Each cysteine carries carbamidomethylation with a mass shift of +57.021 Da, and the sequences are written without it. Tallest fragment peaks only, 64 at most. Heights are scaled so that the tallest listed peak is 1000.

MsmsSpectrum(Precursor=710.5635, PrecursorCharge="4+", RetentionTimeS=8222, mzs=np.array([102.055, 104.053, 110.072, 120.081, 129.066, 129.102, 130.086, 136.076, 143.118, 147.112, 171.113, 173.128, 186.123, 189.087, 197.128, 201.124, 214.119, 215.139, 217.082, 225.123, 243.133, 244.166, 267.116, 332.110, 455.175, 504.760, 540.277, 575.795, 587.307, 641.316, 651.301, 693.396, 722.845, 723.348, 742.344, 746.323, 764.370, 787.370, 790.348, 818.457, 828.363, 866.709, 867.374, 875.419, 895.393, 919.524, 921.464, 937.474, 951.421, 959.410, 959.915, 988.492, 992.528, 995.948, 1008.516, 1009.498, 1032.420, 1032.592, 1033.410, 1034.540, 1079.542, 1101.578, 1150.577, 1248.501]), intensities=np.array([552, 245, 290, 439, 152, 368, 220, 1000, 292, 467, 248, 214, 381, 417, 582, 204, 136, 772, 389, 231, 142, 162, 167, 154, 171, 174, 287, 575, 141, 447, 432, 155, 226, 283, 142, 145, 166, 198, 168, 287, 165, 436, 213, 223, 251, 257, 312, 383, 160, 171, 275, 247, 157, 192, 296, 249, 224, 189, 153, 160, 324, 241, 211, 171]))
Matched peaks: y1 = 147.112, y5 = 693.396, y7 = 937.474, y8 = 1008.516, y8²⁺ = 504.760, y9 = 1079.542, y9²⁺ = 540.277, y10 = 1150.577, y10²⁺ = 575.795, y11²⁺ = 641.316, y12²⁺ = 722.845, y13²⁺ = 787.370, y15²⁺ = 895.393, y16²⁺ = 959.915, b2 = 243.133, y1-H2O = 129.102, y1-NH3 = 130.086, y16-NH3²⁺ = 951.421, b2-H2O = 225.123, b4-H2O = 455.175, b8-H2O = 1032.420, b8-NH3 = 1033.410, b10-H2O = 1248.501, a1 = 102.055, a2 = 215.139, internal ES-CO = 189.087, internal AAA = 214.119, internal ES = 217.082, Imm-M = 104.053, Imm-Y = 136.076, y12²⁺+i = 723.348
Best candidate: ELDDYREESEEYMAAADEYNRLK
Match confidence: 99%
Competing matches: -
Chemical formula: C120H179N31O47S
Calculated mass: 2838.2290 Da
Error: -1.5 ppm
From protein: Occludin (OCLN, Q16625)
Protein's organism: Homo sapiens
Stretches of unproven order: E1-L2, D3-E7, S9-E10, D17-E18, Y19-L22

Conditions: The sample was taken from Homo sapiens. Conditions of this sample: method: Q Exactive, LC-MS/MS. Peptides were generated by digestion with trypsin. Fragmented by HCD.